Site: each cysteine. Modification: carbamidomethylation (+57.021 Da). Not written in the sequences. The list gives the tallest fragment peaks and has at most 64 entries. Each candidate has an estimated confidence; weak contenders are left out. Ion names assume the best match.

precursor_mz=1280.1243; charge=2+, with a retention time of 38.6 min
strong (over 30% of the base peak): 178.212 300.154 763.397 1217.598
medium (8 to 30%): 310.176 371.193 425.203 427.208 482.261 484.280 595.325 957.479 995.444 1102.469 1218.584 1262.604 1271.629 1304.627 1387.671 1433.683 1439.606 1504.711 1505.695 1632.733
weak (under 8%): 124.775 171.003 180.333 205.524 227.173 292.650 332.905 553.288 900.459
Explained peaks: 310.176 [y2 +YK], 425.203 [y3 +D], 763.397 [y7], 900.459 [y8 +H], 957.479 [y9 +G], 1217.598 [y11 +PY], 1304.627 [y12 +S], 1433.683 [y13 +E], 1504.711 [y14 +A], 300.154 [b3 +GEI], 484.280 [b5 +LA], 227.173 [int(IL)], 1218.584 [y11 M+1], 1505.695 [y14 M+1]
ID: GEILASLQDGAAESPYGHPAGIDYK - 98%
Chemical formula: C113H171N29O39; Theoretical neutral mass: 2558.2289 Da; Error: +2.0 ppm; Share of listed intensity explained: 58%; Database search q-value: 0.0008; Measured neutral mass: 2558.234 Da

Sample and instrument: The sample: run type: standard; material: synthetic tryptic peptide pool. Fragment spectra were generated by HCD and measured on Orbitrap Fusion ETD. Source: synthetic peptides.